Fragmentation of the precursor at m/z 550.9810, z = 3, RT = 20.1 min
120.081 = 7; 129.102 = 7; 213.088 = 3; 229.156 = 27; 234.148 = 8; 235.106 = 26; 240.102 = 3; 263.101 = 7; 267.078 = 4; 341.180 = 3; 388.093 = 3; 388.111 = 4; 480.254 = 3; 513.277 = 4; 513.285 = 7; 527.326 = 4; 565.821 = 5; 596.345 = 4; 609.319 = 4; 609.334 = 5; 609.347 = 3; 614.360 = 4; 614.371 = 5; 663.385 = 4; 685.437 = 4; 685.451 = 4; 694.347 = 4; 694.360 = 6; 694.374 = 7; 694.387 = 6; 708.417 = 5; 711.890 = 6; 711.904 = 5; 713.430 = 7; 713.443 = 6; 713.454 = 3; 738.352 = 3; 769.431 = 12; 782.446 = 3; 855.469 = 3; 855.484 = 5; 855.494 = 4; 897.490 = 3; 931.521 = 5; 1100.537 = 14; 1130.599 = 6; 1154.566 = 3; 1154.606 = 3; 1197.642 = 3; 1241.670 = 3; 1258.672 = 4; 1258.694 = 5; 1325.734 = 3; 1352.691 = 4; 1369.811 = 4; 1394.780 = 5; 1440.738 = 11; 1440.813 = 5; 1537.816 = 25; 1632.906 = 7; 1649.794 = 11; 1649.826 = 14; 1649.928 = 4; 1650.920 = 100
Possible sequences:
1) LPDKTLQFVKDHPL (firm)
Modified residues: none; Molecular formula: C77H123N19O21; Calculated monoisotopic mass: 1649.9141 Da; Bond coverage: 8 of 13; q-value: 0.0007; Protein: Semaphorin-4D (SEMA4D, Q92854); Residues: 386-399; Species: Homo sapiens; Order not fixed by the main ion series: T5-Q7, K10-H12, P13-L14
What each peak is:
mz,ion
120.081,imm F
229.156,y2
341.180,internal PDK
480.254,internal VKDH
513.285,b9-NH3++
609.334,y5
663.385,y11++
708.417,y6
711.890,b12++
769.431,y13++
855.469,y7
1197.642,y10
1325.734,y11
1440.813,y12
1537.816,y13
1650.920,precursor

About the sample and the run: The sample derives from Homo sapiens. Recorded for this sample: run type: fraction series; strain: IHW09063; material: HLA-homozygous B lymphoblastoid cells; medium: RPMI with 15% fetal bovine serum and sodium pyruvate; extract: HLA-DQ-bound peptides (SPVL3 antibody affinity eluate); fraction: RP-HPLC fraction 21. These are peptides measured without any protease digest. Source instrument: TripleTOF 5600.